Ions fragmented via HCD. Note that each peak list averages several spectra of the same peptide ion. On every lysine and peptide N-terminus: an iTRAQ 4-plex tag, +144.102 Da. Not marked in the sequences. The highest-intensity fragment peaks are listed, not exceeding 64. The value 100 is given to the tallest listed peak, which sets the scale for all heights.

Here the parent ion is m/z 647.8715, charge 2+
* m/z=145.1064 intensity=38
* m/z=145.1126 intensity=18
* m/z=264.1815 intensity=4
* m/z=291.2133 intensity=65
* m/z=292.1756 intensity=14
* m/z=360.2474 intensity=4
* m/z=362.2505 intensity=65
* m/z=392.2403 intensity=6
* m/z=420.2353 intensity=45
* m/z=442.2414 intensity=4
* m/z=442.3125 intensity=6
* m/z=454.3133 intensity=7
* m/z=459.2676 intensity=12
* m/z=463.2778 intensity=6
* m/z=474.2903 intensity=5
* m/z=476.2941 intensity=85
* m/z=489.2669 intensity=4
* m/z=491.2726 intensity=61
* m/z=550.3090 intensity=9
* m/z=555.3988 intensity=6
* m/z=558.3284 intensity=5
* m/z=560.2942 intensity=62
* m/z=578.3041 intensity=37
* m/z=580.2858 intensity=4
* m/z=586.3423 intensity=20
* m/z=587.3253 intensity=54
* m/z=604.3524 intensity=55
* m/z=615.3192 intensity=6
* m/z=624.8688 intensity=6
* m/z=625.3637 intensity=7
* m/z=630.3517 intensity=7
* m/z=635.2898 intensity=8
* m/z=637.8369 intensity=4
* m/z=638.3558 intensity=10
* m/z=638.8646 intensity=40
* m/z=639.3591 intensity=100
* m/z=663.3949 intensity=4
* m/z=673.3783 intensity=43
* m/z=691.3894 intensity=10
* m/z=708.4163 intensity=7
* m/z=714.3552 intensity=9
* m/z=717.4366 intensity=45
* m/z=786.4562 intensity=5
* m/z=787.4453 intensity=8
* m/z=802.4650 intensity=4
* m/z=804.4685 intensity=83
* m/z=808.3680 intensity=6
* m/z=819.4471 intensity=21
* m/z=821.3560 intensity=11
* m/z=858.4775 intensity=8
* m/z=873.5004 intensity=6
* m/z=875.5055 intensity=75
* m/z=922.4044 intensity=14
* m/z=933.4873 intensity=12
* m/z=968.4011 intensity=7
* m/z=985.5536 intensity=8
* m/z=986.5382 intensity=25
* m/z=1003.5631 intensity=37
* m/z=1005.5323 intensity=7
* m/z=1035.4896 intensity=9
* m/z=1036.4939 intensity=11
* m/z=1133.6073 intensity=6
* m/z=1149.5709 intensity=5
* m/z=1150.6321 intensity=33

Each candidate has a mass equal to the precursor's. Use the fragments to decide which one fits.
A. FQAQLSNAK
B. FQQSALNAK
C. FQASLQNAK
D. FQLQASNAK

Answer: C
How many b and y ions does each candidate match? 11 for A, 9 for B, 15 for C and 9 for D.

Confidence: firm
Peak labels:
145.11,tag ion
264.18,a1
291.21,y1
292.18,b1
362.25,y2
392.24,a2
420.24,b2
459.27,y3-NH3
463.28,a3
476.29,y3
491.27,b3
550.31,a4
560.29,b4-H2O
578.30,b4
586.34,y4-H2O
587.33,y4-NH3
604.35,y4
638.86,precursor-H2O 2+
639.36,precursor-NH3 2+
663.39,a5
673.38,b5-H2O
691.39,b5
717.44,y5
786.46,y6-H2O
787.45,y6-NH3
804.47,y6
819.45,b6
858.48,y7-NH3
875.51,y7
933.49,b7
985.55,y8-H2O
1003.56,y8